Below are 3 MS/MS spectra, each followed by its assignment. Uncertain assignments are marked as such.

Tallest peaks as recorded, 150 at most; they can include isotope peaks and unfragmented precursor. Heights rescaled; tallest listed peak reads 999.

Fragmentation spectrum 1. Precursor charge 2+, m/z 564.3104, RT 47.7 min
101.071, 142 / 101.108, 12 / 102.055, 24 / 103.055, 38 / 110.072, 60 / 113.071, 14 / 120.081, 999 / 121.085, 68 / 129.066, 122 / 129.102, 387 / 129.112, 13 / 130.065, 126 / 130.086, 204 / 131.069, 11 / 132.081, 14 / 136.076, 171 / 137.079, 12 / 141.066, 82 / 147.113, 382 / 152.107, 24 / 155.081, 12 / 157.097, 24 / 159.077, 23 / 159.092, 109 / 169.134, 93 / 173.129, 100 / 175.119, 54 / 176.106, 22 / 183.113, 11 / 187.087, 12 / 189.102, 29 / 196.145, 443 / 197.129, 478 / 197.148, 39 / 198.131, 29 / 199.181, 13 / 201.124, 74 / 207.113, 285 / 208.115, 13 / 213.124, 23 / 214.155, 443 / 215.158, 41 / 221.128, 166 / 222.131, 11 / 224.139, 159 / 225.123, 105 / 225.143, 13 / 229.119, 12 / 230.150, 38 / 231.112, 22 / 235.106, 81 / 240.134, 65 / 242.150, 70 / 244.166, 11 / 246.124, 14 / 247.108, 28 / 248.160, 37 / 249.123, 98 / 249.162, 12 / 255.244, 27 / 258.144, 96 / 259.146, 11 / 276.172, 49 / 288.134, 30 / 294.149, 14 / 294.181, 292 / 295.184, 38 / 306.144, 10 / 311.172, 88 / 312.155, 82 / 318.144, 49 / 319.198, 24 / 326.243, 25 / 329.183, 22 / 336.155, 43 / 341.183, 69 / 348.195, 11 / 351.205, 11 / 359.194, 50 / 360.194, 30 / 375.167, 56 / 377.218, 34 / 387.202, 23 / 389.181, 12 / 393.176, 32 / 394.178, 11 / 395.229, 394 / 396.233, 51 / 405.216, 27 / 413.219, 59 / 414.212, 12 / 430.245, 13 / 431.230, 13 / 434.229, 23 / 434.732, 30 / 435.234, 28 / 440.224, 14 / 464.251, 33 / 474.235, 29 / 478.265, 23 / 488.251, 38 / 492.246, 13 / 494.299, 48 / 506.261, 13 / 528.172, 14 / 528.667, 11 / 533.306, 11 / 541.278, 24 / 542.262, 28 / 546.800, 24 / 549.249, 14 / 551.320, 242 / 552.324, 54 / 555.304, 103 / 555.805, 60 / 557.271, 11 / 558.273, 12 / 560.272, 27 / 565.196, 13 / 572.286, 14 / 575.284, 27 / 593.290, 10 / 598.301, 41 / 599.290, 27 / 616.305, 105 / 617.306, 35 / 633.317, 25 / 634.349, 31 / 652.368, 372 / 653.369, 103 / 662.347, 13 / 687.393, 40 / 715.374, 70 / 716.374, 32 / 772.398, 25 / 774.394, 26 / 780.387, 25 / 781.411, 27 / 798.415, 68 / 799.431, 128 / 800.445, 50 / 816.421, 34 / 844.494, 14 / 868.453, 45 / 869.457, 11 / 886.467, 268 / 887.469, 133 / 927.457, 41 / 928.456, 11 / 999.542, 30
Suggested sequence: QLSFTGVTFK
Assignment confidence: 99%
Modified residues: none
Share of listed intensity explained: 69%
Interpreted peaks:
101.07 a1
101.11 imm K
120.08 imm F
121.09 imm F M+1
129.10 y1-H2O
130.09 y1-NH3
141.07 TG-H2O internal
147.11 y1
157.10 GV internal
159.08 TG internal
173.13 LS-CO internal
183.11 LS-H2O internal
201.12 LS internal
207.11 SF-CO internal
208.12 SF-CO internal M+1
214.16 a2
215.16 a2 M+1
221.13 FT-CO internal
222.13 FT-CO internal M+1
224.14 b2-H2O
225.12 b2-NH3
225.14 b2-H2O M+1
231.11 FT-H2O internal
235.11 SF internal
240.13 TGV-H2O internal
242.15 b2
249.12 FT internal
258.14 TGV internal
259.15 TGV internal M+1
276.17 y2-H2O
288.13 FTG-H2O internal
294.18 y2
295.18 y2 M+1
306.14 FTG internal
311.17 b3-H2O
312.16 b3-NH3
318.14 SFT-H2O internal
329.18 b3
336.16 SFT internal
359.19 TGVT internal
377.22 y3-H2O
393.18 SFTG internal
394.18 SFTG internal M+1
395.23 y3
396.23 y3 M+1
405.22 FTGV internal
434.73 y8-H2O++
435.23 y8-H2O++ M+1
494.30 y4
533.31 y5-H2O
551.32 y5
552.32 y5 M+1
555.30 precursor-H2O++
555.81 precursor-H2O++ M+1
560.27 b5-NH3
616.31 b6-H2O
617.31 b6-H2O M+1
652.37 y6
653.37 y6 M+1
715.37 b7-H2O
716.37 b7-H2O M+1
799.43 y7
816.42 b8-H2O
868.45 y8-H2O
869.46 y8-H2O M+1
886.47 y8
887.47 y8 M+1

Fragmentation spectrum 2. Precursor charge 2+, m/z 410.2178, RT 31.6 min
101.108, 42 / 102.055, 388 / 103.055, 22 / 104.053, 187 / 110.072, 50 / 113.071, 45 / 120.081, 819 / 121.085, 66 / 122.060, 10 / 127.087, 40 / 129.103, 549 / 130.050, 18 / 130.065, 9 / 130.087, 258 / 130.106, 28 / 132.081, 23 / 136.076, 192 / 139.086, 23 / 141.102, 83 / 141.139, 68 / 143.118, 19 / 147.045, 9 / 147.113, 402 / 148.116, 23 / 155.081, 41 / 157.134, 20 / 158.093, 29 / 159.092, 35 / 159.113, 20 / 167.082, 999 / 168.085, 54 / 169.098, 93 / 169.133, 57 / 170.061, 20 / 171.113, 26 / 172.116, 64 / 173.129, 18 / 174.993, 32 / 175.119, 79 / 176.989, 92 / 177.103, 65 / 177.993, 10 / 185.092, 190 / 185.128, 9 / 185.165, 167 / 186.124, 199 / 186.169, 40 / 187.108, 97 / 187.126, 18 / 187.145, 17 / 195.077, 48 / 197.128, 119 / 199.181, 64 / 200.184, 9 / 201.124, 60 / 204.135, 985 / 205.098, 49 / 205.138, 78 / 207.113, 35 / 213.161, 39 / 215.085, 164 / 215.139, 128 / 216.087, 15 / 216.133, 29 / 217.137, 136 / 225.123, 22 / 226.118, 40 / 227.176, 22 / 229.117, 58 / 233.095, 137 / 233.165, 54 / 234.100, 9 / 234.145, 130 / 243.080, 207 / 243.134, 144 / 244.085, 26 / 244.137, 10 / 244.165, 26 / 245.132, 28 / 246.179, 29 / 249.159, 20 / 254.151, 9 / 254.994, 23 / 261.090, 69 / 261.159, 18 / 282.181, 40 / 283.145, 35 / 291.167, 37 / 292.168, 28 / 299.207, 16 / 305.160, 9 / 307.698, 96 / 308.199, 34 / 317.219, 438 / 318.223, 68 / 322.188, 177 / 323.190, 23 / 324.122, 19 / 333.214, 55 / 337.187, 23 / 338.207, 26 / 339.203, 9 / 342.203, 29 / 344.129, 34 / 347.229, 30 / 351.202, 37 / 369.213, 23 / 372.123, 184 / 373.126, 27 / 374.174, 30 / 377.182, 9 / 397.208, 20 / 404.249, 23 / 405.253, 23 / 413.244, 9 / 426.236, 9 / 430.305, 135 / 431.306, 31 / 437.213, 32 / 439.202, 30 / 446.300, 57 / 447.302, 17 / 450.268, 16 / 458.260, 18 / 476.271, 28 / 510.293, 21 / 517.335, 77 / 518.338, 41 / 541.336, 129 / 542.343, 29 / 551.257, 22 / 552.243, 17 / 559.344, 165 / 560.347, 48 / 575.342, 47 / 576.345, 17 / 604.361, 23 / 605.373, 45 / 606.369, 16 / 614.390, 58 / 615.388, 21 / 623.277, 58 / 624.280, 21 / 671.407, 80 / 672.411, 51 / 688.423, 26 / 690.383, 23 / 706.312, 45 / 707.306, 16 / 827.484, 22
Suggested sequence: EMELLGK
Assignment confidence: 99%
Modified residues: none
Share of listed intensity explained: 42%
Interpreted peaks:
101.11 imm K
102.06 a1
104.05 imm M
129.10 y1-H2O
130.09 y1-NH3
147.11 y1
148.12 y1 M+1
186.12 y2-H2O
187.11 y2-NH3
187.13 y2-H2O M+1
204.14 y2
205.14 y2 M+1
233.10 a2
234.10 a2 M+1
243.08 b2-H2O
244.09 b2-H2O M+1
261.09 b2
299.21 y3-H2O
317.22 y3
318.22 y3 M+1
337.19 y6-NH3++
372.12 b3-H2O
373.13 b3-H2O M+1
374.17 MEL internal
430.31 y4
431.31 y4 M+1
541.34 y5-H2O
542.34 y5-H2O M+1
559.34 y5
560.35 y5 M+1
690.38 y6
Another precursor seems to contribute: FGPALSVK, 2+, precursor 409.74. Ions: b2 205.10, y3 333.21, y4 446.30, y5 517.34, y6 614.39, y7 671.41

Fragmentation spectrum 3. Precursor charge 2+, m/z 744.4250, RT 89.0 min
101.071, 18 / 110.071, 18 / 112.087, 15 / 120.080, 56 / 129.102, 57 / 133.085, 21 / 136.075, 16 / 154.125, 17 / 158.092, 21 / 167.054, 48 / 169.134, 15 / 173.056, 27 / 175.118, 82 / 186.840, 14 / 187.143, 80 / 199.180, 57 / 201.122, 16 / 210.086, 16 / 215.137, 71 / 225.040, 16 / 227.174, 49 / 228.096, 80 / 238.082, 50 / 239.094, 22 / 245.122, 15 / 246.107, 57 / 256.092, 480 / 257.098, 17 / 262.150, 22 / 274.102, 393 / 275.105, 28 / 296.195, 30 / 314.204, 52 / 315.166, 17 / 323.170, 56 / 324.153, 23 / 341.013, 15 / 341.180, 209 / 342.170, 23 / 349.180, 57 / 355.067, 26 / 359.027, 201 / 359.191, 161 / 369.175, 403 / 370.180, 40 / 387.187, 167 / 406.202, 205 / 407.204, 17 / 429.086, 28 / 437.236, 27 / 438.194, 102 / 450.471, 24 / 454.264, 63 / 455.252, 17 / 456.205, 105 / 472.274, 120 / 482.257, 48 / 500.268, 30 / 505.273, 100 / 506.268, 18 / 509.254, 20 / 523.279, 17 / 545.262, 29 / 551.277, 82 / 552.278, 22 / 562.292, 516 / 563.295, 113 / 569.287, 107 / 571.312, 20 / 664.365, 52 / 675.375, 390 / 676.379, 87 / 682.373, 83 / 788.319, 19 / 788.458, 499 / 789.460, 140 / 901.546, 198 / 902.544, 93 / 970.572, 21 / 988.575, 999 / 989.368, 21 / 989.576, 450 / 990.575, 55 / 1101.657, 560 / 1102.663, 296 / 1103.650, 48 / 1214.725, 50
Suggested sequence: none found

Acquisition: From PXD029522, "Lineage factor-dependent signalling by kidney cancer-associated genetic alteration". The sample was taken from Homo sapiens. Sample details: material: cells; health: clear cell renal cell carcinoma; treatment: anti-PAX8 pull-down. Peptides were generated by digestion with trypsin. MS/MS on Q Exactive, fragmentation by HCD.